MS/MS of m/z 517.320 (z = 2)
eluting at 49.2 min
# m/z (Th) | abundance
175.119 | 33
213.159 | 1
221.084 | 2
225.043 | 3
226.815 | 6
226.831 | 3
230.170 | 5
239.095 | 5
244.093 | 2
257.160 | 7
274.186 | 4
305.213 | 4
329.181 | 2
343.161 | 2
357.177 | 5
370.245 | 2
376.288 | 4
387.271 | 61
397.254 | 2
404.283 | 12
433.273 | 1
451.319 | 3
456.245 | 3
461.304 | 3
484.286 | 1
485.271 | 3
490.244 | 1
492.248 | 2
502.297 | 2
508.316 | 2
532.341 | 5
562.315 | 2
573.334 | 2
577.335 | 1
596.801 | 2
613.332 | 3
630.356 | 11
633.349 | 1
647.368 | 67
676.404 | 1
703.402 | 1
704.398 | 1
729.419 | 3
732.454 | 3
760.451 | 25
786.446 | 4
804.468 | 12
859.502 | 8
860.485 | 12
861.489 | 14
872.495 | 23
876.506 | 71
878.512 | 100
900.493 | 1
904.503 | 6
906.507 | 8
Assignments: [(175.12, "y_1"), (274.19, "y_2"), (387.27, "y_3"), (502.30, "y_4"), (573.33, "y_5"), (630.36, "y_6"), (404.28, "b_1"), (461.30, "b_2"), (532.34, "b_3"), (647.37, "b_4"), (760.45, "b_5"), (257.16, "y_2-NH3"), (370.25, "y_3-NH3"), (484.29, "y_4-H2O"), (485.27, "y_4-NH3"), (613.33, "y_6-NH3"), (376.29, "a_1"), (732.45, "a_5"), (508.32, "precursor-H2O^2"), (213.16, "internal-IV"), (244.09, "internal-GAD"), (357.18, "internal-GADI"), (305.21, "tag ion")]
Best match: [+304.2071]-VGADIVR [very strong, 99%]
Mods: a TMTpro tag on the N-terminus
Formula: C39[13C]7H81N11[15N]2O13
Calculated monoisotopic mass: 1032.6252 Da
Explained intensity: 46%
Observed mass: 1032.625 Da
Order not shown by the fragments: none

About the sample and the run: The protease used was trypsin. Instrument = Orbitrap Fusion Lumos.